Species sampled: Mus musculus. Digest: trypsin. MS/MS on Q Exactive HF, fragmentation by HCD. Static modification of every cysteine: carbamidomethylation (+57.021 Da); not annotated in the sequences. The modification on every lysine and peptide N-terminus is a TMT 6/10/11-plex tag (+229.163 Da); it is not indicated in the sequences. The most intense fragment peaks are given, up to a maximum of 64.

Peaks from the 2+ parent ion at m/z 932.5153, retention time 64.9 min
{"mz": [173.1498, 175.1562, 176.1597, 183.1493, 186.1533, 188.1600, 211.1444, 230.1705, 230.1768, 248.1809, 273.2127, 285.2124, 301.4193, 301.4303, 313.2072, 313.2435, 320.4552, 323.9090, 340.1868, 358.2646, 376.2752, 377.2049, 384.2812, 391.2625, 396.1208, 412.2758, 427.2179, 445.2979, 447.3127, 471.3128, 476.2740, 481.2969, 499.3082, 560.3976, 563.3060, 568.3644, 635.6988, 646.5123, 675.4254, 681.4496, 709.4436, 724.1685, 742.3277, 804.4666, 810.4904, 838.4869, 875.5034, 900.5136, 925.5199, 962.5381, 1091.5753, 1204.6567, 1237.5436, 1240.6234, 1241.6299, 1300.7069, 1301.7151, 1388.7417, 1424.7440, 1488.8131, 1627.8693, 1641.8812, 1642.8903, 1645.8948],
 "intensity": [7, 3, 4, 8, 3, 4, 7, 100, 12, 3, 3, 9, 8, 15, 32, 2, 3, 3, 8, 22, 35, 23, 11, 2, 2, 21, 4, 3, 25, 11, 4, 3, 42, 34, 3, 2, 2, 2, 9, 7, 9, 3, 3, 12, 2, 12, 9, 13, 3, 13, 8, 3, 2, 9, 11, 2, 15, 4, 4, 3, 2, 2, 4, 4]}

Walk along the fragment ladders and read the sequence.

Precursor m/z = 932.5153, charge = 2+, neutral mass = 1863.016 Da.

y ladder, starting at 19.018 for water plus a proton, read from the C-terminus:
y1 376.2752: +357.2574 = K(+229.16)
y2 447.3127: +71.0375 = A
y3 560.3976: +113.0849 = L/I
y4 675.4254: +115.0278 = D
y5 804.4666: +129.0412 = E
y6 875.5034: +71.0368 = A
y7 962.5381: +87.0347 = S
y8 1091.5753: +129.0372 = E
y9 1204.6567: +113.0814 = L/I
y10 1301.7151: +97.0584 = P
y11 1388.7417: +87.0266 = S
Delta (MH+ - last y): 475.28 = maybe F + V, or M(+15.99) + V, after taking off the terminal +229.16; order not shown

b series, reading in from the N-terminus, initial value a proton (1.007):
b1 377.2049: +376.1976 = M(+15.99) with the terminal +229.16
b2 476.2740: +99.0691 = V
b3 563.3060: +87.0320 = S

The matching peptide is M[+15.9949]VSPIESAEDLAK; 1863.007 Da is its calculated mass. These steps cannot tell L from I.

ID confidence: very high
Peak labels:
230.1705,cleaved tag
499.3082,b3-CH4SO
376.2752,y1
560.3976,y3
447.3127,y2
377.2049,b1
358.2646,y1-H2O
412.2758,b2-CH4SO
1301.7151,y10
962.5381,y7
900.5136,precursor-CH4SO^2
804.4666,y5
838.4869,b6-CH4SO
1241.6299,b10-CH4SO iso1
675.4254,y4
709.4436,b5-CH4SO
875.5034,y6
1240.6234,b10-CH4SO
340.1868,internal PIE
1091.5753,y8
1388.7417,y11
1424.7440,b12-CH4SO
476.2740,b2
427.2179,internal SPIE
563.3060,b3
925.5199,b7-CH4SO
1204.6567,y9